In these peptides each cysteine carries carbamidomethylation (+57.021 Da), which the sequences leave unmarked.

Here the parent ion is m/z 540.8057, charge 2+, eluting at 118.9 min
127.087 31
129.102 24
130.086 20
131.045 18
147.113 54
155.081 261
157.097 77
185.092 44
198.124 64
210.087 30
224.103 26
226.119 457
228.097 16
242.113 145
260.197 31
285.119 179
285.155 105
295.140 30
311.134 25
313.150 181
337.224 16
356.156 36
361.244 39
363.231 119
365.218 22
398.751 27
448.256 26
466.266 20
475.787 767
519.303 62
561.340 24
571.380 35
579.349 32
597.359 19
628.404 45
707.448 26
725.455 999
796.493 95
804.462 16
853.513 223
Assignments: 147.113 y1; 260.197 y2; 361.244 y3; 571.380 y5; 628.404 y6; 725.455 y7; 363.231 y7^2; 796.493 y8; 398.751 y8^2; 853.513 y9; 475.787 y10^2; 131.045 b1; 228.097 b2; 285.119 b3; 356.156 b4; 129.102 y1-18; 130.086 y1-17; 707.448 y7-18; 210.087 b2-18; 127.087 internal PG-28; 155.081 internal PG; 226.119 internal PGA; 365.218 internal PGPL; 466.266 internal PGPLT; 579.349 internal PGPLTL
Sequence: [Carbamyl]-SPGAPGPLTLK
Estimated confidence: almost certain, 99%
PTMs: carbamylation on the N-terminus; Theoretical neutral mass: 1079.5975 Da; Matched intensity: 81%; Backbone bonds with an ion: 9 of 10; Measured neutral mass: 1079.597 Da; Stretches of unproven order: P7-L8

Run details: Biological source: Homo sapiens. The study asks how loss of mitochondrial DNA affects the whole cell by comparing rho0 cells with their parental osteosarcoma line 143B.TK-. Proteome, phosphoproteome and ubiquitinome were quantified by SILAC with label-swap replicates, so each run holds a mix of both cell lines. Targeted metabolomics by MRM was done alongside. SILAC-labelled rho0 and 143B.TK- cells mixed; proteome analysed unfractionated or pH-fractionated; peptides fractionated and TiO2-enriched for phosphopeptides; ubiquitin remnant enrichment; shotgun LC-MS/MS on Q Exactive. Recorded for this sample: material: cells; strain: 143B.TK- and its rho0 derivative (mixed); method: SILAC labelling, Q Exactive; silac mix: rho0 cells versus parental 143B.TK- cells. Digestion enzyme: trypsin. Peptide fragmentation: HCD.